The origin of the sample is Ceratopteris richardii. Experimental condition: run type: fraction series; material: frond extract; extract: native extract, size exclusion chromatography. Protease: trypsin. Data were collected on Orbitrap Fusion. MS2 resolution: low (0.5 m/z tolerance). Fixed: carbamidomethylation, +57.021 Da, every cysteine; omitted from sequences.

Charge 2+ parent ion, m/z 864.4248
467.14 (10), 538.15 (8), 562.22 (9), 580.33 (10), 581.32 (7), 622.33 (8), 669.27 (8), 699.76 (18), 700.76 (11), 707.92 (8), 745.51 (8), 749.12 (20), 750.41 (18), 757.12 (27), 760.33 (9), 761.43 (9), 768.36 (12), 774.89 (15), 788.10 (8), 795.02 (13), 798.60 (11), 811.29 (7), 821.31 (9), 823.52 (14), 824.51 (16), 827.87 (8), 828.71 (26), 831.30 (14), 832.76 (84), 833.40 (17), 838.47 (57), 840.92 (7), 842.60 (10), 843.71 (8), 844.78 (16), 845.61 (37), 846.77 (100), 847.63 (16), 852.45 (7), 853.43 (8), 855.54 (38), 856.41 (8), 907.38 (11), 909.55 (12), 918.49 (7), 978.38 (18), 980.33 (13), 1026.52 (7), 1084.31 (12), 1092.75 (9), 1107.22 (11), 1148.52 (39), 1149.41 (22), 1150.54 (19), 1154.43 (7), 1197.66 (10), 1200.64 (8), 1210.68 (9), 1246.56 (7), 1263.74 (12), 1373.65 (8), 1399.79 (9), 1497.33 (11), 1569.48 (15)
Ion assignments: 1148.52 y12; 855.54 parent-H2O^2+; 1149.41 y12 13C; 699.76 y14^2+; 750.41 b7; 978.38 y10; 907.38 y9; 467.14 b4; 580.33 b5; 821.31 b8; 760.33 y8; 562.22 b5-H2O; 622.33 y13-H2O^2+
ID: VDDHIGIAM[Oxidation]AGLTADGR (prob. 0.99)
Chemical formula: C71H118N22O26S | Backbone bonds with an ion: 6 of 16 | Protein match: Proteasome subunit alpha type (KP509_06G076500, A0A8T2UHY3) | Protein positions: 66-82 | Observed mass: 1726.835 Da | Residues the ladder does not order: V1-D3, G6-I7, A10-R17